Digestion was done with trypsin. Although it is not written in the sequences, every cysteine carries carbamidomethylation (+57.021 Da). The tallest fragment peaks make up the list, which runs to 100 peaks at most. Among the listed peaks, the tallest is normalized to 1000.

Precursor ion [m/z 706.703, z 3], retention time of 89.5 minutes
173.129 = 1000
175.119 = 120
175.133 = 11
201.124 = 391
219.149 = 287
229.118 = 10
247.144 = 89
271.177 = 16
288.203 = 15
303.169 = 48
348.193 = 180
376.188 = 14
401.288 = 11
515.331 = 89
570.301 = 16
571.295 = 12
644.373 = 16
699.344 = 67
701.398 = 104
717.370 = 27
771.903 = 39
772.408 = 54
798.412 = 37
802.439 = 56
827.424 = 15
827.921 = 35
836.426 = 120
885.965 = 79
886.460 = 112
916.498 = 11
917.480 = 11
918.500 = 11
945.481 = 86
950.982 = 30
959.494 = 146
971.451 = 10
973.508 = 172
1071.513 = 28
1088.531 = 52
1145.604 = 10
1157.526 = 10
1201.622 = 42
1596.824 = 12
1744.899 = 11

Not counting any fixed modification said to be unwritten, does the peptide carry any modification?
No reportable modification.

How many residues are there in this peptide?
Residues: 19.

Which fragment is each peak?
{"175.119": "y1 +R", "288.203": "y2 +I", "401.288": "y3 +L", "515.331": "y4 +N", "644.373": "y5 +E", "701.398": "y6 +G", "802.439": "y7 +T", "916.498": "y8 +N", "973.508": "y9 +G", "1088.531": "y10 +D", "1201.622": "y11 +L", "771.903": "y14++ +ANR", "836.426": "y15++ +E", "885.965": "y16++ +V", "959.494": "y17++ +F", "201.124": "b2 +SI", "348.193": "b3 +F", "917.480": "b8", "1145.604": "b10 +LD", "271.177": "y2-NH3", "1071.513": "y10-NH3", "827.424": "y15-H2O++", "827.921": "y15-NH3++", "950.982": "y17-NH3++", "173.129": "a2", "219.149": "int. FV-CO", "229.118": "int. VE", "247.144": "int. FV", "376.188": "int. FVE", "772.408": "y14++ isotope", "886.460": "y16++ isotope"}

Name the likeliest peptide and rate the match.
SIFVEANRLDGNTGENLIR 0.99

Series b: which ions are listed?
b2, b3, b8 and b10.